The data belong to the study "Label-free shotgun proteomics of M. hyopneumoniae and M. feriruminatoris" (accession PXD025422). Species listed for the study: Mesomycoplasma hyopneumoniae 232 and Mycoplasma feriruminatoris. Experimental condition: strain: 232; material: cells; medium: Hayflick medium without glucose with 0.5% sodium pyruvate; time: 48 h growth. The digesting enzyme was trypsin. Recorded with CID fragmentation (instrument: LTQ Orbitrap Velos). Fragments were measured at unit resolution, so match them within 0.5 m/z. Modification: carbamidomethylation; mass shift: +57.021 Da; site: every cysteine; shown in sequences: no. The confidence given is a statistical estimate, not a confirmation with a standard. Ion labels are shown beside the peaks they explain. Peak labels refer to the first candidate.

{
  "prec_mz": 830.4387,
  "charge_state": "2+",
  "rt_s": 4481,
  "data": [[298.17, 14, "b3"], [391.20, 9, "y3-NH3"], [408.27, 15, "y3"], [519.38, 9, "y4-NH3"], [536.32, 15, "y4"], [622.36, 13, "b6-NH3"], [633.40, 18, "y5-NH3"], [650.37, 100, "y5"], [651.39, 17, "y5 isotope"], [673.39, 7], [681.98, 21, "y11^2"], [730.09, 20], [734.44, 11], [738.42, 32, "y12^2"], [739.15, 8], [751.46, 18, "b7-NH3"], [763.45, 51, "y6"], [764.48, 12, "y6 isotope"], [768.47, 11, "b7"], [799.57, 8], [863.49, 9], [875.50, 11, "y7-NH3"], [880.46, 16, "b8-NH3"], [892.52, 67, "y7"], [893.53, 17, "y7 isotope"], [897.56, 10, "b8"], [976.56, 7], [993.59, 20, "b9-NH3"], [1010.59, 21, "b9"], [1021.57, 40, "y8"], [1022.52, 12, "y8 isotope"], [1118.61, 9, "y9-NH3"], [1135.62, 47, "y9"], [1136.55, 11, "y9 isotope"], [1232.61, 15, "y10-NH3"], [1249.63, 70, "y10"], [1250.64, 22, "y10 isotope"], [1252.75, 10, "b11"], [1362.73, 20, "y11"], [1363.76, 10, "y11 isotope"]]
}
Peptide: ALLLNNEEINQNFK
Estimated probability: 99%
Mods: none
Chemical formula: C73H118N20O24
Bonds covered: 10 of 13
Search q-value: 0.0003
Protein's organism: Mesomycoplasma hyopneumoniae